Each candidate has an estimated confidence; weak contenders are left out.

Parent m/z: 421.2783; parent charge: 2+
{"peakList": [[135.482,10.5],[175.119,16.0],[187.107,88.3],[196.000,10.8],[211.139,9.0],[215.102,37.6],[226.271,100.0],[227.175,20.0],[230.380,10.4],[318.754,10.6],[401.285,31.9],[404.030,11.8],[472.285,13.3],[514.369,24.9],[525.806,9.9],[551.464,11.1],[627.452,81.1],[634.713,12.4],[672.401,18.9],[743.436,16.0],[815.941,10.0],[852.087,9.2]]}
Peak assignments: y1 (175.119); y3 (401.285); y4 (514.369); y5 (627.452); b2 (215.102); a2 (187.107); internal-LL (227.175)
Sequence: DVLLLLR - 0.95
Calculated monoisotopic mass: 840.5433 Da
Mass error: -1.5 ppm
Backbone bonds with an ion: 4 of 6
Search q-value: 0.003
Protein: Uncharacterized protein (CHLRE_04g217904v5, A0A2K3DTE5)
Protein positions: 307-313
Species: Chlamydomonas reinhardtii
Order taken from the database: D1-V2

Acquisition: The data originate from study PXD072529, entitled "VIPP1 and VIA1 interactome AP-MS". The study's record names Synechocystis sp. PCC 6803 and Chlamydomonas reinhardtii. The sample: extract: co-immunoprecipitation eluate, in-gel trypsin digest. The sample was digested using trypsin. The method of fragmentation was HCD.